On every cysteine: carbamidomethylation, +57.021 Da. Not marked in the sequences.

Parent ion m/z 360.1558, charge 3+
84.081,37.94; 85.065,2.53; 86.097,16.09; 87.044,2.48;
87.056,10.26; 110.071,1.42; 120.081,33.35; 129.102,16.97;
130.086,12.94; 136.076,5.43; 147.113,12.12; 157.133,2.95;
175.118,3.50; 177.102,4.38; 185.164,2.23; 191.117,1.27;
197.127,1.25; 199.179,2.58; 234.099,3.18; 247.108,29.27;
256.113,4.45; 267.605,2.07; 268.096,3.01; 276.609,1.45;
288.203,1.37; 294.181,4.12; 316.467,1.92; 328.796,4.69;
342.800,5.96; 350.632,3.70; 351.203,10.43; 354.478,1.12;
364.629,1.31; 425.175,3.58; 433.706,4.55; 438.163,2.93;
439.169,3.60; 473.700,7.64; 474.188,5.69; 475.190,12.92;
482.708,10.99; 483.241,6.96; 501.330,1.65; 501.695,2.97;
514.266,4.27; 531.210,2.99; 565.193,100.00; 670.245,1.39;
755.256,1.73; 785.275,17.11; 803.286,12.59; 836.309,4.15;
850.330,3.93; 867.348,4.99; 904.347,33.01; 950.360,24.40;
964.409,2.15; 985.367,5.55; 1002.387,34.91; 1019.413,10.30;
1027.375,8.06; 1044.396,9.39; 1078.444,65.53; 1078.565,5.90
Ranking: {"NPSLDYGFK with a calcium ion in place of two protons (+37.947 Da); the site is not settled": "strong, 90%"}
Precursor neutral mass: 1077.446 Da
Matched peaks:
84.081,37.94 (Imm-K-NH3); 85.065,2.53 (n/a); 86.097,16.09 (Imm-L/I); 87.044,2.48 (n/a);
87.056,10.26 (a1); 110.071,1.42 (n/a); 120.081,33.35 (Imm-F); 129.102,16.97 (y1-H2O);
130.086,12.94 (y1-NH3); 136.076,5.43 (Imm-Y); 147.113,12.12 (y1); 157.133,2.95 (n/a);
175.118,3.50 (n/a); 177.102,4.38 (n/a); 185.164,2.23 (n/a); 191.117,1.27 (n/a);
197.127,1.25 (n/a); 199.179,2.58 (n/a); 234.099,3.18 (n/a); 247.108,29.27 (n/a);
256.113,4.45 (n/a); 267.605,2.07 (n/a); 268.096,3.01 (n/a); 276.609,1.45 (n/a);
288.203,1.37 (n/a); 294.181,4.12 (y2); 316.467,1.92 (n/a); 328.796,4.69 (n/a);
342.800,5.96 (n/a); 350.632,3.70 (n/a); 351.203,10.43 (y3); 354.478,1.12 (prec-NH3^3);
364.629,1.31 (n/a); 425.175,3.58 (y7-H2O^2); 433.706,4.55 (n/a); 438.163,2.93 (n/a);
439.169,3.60 (n/a); 473.700,7.64 (y8-H2O^2); 474.188,5.69 (n/a); 475.190,12.92 (n/a);
482.708,10.99 (y8^2); 483.241,6.96 (n/a); 501.330,1.65 (n/a); 501.695,2.97 (n/a);
514.266,4.27 (y4); 531.210,2.99 (n/a); 565.193,100.00 (b5); 670.245,1.39 (n/a);
755.256,1.73 (n/a); 785.275,17.11 (b7); 803.286,12.59 (n/a); 836.309,4.15 (n/a);
850.330,3.93 (y7-NH3); 867.348,4.99 (y7); 904.347,33.01 (n/a); 950.360,24.40 (n/a);
964.409,2.15 (y8); 985.367,5.55 (n/a); 1002.387,34.91 (n/a); 1019.413,10.30 (n/a);
1027.375,8.06 (n/a); 1044.396,9.39 (n/a); 1078.444,65.53 (prec); 1078.565,5.90 (n/a)

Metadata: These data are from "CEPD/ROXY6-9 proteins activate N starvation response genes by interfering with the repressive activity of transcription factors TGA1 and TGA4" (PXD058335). Taxonomy: Arabidopsis thaliana. Sample details: strain: Col-0; material: root; treatment: biotin 150 µM, 1 h; extract: streptavidin pull-down of biotinylated proteins. The proteins were cleaved with trypsin. Instrument = Q Exactive HF. The peak lists were processed by MaxQuant, which moves fragments of known charge to their 1+ m/z.